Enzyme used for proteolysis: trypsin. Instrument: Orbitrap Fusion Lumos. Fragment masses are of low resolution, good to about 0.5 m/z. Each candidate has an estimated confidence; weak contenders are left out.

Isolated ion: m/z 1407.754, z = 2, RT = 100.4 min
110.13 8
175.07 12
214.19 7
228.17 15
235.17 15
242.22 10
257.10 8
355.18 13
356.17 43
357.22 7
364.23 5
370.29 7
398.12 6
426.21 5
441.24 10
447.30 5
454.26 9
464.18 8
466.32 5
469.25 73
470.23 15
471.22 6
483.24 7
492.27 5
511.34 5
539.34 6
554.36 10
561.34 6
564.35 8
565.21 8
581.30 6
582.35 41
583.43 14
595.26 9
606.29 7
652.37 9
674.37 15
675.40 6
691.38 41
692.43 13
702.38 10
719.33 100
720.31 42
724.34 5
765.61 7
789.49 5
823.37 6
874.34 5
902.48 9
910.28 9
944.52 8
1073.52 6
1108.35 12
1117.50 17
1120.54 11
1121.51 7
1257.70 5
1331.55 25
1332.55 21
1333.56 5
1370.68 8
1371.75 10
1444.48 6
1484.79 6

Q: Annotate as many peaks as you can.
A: imm H (110.13), y1 (175.07), b2 (228.17), b3 (356.17), b3 M+1 (357.22), a4 (441.24), y4-NH3 (447.30), y4 (464.18), b4 (469.25), b4 M+1 (470.23), a5 (554.36), b5-H2O (564.35), b5-NH3 (565.21), b5 (582.35), b5 M+1 (583.43), y5 (595.26), a6 (691.38), b6-NH3 (702.38), b6 (719.33), b6 M+1 (720.31), y6 (724.34), y7 (823.37), y8 (910.28), b9 (944.52), b10 (1073.52), y21^2+ (1117.50), y10 (1120.54), y10 M+1 (1121.51), b12 (1257.70), y12 (1331.55), y12 M+1 (1332.55), b13 (1370.68)

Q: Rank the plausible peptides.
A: VQQLIHPGAEALLLPNPISVEMSAMR - 0.99

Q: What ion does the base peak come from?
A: What appears at m/z 719.33 is b6, namely the first 6 residues (VQQLIH), charge 1+.

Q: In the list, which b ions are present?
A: b2, b3, b4, b5, b6, b9, b10, b12 and b13.

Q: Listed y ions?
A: y1, y4, y5, y6, y7, y8, y10, y12 and y21.

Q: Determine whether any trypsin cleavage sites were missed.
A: The peptide contains none.